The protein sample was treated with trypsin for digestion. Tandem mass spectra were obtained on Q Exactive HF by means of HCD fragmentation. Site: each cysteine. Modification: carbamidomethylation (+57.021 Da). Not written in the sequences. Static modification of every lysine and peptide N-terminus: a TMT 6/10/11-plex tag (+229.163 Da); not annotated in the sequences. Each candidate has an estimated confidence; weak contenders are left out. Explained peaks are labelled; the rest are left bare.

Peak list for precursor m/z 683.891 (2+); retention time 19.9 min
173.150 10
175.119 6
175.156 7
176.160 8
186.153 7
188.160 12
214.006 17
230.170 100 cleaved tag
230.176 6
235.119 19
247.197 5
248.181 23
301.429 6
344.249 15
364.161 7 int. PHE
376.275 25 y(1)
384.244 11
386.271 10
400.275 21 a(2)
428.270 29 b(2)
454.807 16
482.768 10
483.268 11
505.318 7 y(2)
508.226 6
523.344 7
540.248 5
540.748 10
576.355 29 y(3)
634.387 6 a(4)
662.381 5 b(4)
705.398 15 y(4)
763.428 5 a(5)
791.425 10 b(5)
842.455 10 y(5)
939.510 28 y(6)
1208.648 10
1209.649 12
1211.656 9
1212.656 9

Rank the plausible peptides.
PTPHEAEK
Match probability: 0.99